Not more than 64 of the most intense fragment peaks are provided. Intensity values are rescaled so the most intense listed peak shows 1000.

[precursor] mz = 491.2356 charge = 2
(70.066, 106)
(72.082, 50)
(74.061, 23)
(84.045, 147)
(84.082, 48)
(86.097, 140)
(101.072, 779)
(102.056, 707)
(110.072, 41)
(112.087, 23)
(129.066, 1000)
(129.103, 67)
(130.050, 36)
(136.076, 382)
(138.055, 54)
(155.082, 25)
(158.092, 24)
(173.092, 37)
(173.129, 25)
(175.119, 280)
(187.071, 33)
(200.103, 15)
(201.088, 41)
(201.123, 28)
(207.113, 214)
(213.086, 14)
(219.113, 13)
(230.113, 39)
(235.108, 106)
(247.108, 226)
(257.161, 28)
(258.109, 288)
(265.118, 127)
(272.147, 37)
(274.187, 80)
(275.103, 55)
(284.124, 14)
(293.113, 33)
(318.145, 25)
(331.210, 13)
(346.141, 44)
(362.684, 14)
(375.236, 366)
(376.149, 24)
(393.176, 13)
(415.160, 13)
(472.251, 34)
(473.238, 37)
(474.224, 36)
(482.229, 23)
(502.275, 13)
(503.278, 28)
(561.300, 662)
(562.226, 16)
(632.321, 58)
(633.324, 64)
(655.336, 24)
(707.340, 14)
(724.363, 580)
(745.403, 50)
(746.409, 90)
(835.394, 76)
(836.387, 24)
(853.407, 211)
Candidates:
1) GAEYADTVR, probability 99%
Calculated mass: 980.4563 Da | Mass error: +0.3 ppm | Backbone bonds with an ion: 6 of 8 | Protein match: DUF883 domain-containing protein (Pden_1394, A1B1V1) | Protein positions: 66-74 | Observed mass: 980.457 Da | Residues whose order the peaks leave open: G1-A2, A5-D6
Identified fragments: y1 (175.119) | y2 (274.187) | y3 (375.236) | y5 (561.300) | y6 (724.363) | y6(2+) (362.684) | y7 (853.407) | b2 (129.066) | b3 (258.109) | y1-NH3 (158.092) | y2-NH3 (257.161) | y4-H2O (472.251) | y4-NH3 (473.238) | y5-H2O(2+) (272.147) | y6-NH3 (707.340) | y7-H2O (835.394) | y7-NH3 (836.387) | a2 (101.072) | a3 (230.113) | precursor-H2O(2+) (482.229) | AE-CO internal (173.092) | TV-CO internal (173.129) | AD internal (187.071) | AE internal (201.088) | TV internal (201.123) | YA-CO internal (207.113) | YA internal (235.108) | EY-CO internal (265.118) | EY-H2O internal (275.103) | EY internal (293.113) | imm V (72.082) | imm T (74.061) | imm E-H2O (84.045) | imm E (102.056) | imm R-NH3 (112.087) | imm Y (136.076)

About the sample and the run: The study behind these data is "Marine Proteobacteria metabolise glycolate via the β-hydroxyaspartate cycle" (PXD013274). Source species: Paracoccus denitrificans PD1222. Enzymatic digestion was performed using trypsin. The experiment used Q Exactive as its mass spectrometer.